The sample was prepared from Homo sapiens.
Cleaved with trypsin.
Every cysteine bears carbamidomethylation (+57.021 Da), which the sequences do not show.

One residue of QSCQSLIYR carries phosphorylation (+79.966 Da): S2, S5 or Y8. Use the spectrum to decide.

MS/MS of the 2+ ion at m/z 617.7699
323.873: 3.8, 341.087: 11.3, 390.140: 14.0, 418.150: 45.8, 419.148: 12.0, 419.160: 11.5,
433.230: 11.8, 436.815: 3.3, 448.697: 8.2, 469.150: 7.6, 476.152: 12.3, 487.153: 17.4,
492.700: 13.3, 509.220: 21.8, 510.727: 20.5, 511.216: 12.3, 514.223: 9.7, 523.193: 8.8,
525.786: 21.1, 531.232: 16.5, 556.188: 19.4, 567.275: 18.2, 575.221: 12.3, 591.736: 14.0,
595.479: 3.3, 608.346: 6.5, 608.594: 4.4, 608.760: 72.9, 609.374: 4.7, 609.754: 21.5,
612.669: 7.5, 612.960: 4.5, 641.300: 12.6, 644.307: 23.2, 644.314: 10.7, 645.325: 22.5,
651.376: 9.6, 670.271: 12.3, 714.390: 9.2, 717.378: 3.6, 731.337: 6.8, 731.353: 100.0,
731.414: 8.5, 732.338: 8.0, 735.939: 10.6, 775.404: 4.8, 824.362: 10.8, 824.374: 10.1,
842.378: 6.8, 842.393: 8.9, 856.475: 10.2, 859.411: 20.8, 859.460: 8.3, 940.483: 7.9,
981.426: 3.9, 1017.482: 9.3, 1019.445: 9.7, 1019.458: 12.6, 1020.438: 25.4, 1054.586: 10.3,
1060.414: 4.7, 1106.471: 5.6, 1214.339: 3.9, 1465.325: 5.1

QSCQSLIY(+79.97)R, with Y8 as the site. Supporting ion data: y2 at 418.150, y3 at 531.232 and y4 at 644.314. Fit: Y8, not S5. The ion evidence from y2 at 418.150, y5 at 731.353 and y6 at 859.411 matches a modified Y8 and not a modification on S2.

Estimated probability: 99%
Fragment ions: y2 +Y(+79.97)R (418.150); y3 +I (531.232); y4 +L (644.314); y5 +S (731.353); y6 +Q (859.411); y7 +C (1019.445); y8 +S (1106.471); b8 (1060.414); y6-NH3 (842.378); b4-NH3 (487.153); precursor-H2O++ (608.760)